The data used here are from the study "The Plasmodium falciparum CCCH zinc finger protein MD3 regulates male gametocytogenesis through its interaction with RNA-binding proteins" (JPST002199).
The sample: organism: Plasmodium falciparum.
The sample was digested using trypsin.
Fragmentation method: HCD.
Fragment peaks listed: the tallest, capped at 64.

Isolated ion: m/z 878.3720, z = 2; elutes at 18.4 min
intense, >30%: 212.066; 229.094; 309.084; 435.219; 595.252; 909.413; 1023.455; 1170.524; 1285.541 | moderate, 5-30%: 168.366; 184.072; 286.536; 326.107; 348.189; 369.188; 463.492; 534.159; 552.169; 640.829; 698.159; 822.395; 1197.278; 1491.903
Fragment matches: {"212.066": "b2-NH3", "229.094": "b2", "326.107": "b3-NH3", "348.189": "y3", "435.219": "y4", "595.252": "y5", "909.413": "y8", "1023.455": "y9", "1170.524": "y10", "1285.541": "y11"}
Suggested sequence: NNNQDFNSNIC[+57.0215]SSNK
Probability: 99%
Formula: C68H106N24O29S
Precursor error: +0.9 ppm
Bonds covered: 8 of 14
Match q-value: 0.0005
Order not shown by the fragments: N3-Q4, S8-I10, S13-K15